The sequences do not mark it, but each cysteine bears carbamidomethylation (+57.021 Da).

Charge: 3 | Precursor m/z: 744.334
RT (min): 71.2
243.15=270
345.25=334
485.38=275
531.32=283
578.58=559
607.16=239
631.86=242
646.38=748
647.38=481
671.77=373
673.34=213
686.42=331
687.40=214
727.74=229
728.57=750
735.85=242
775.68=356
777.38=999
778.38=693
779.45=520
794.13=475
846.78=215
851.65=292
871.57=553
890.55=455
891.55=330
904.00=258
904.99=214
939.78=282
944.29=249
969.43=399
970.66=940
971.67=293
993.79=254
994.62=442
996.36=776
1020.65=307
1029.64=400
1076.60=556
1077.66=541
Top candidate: AMMHSDPQAWGELMDWVAR
Assignment confidence: high
Modified residues: none | Elemental formula: C97H143N27O28S3 | Calculated monoisotopic mass: 2229.9758 Da | Share of listed intensity explained: 38% | Bonds covered: 10 of 18 | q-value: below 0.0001 | Stretches of unproven order: A1-D6, P7-A9, A18-R19
Assignments:
243.15=270 ?
345.25=334 y3
485.38=275 b9²⁺
531.32=283 y4
578.58=559 b10²⁺
607.16=239 b11²⁺
631.86=242 y10²⁺
646.38=748 y5
647.38=481 ?
671.77=373 ?
673.34=213 b6
686.42=331 ?
687.40=214 ?
727.74=229 b13²⁺
728.57=750 ?
735.85=242 ?
775.68=356 ?
777.38=999 y6
778.38=693 ?
779.45=520 ?
794.13=475 ?
846.78=215 ?
851.65=292 ?
871.57=553 ?
890.55=455 y7
891.55=330 y7 M+1
904.00=258 ?
904.99=214 ?
939.78=282 ?
944.29=249 b16²⁺
969.43=399 b9
970.66=940 ?
971.67=293 ?
993.79=254 b17²⁺
994.62=442 ?
996.36=776 ?
1020.65=307 ?
1029.64=400 ?
1076.60=556 y9
1077.66=541 ?

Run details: This sample is of Cutibacterium granulosum DSM 20700 origin. Protease for the digest: trypsin. The peptide ions were fragmented by CID; the mass spectrometer was Orbitrap Fusion Lumos. MS2 resolution: low (0.5 m/z tolerance).